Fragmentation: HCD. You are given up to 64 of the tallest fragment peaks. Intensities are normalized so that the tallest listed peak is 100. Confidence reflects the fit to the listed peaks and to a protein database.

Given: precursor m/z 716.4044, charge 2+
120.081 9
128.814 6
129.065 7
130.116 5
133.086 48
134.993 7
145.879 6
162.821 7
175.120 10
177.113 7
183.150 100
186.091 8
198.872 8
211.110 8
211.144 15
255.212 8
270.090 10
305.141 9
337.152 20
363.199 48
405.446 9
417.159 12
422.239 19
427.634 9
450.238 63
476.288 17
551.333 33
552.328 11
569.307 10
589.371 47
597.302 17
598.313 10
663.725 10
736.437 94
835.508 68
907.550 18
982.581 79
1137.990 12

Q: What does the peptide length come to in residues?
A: Residue count: 12.

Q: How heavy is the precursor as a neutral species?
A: The expression (m/z − 1.00728) × 2 evaluates to 1430.794 Da.

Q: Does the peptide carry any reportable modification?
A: Yep: cyclisation to pyroglutamate on the N-terminus.

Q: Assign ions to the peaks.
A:
- imm(F), 120.08
- y1, 175.12
- internal PI-CO, 183.15
- internal PI, 211.14
- b3, 337.15
- y3, 363.20
- a4, 422.24
- b4, 450.24
- y4, 476.29
- a5, 569.31
- y5, 589.37
- b5, 597.30
- y6, 736.44
- y7, 835.51
- y8, 982.58

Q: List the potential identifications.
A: {"(-17.03)-QQPIFVFLLSTR": "99%"}

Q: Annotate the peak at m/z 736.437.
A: The ion y6 gives the peak at m/z 736.437; it corresponds to the last 6 residues (FLLSTR), charge 1+.

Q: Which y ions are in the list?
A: y1, y3, y4, y5, y6, y7 and y8.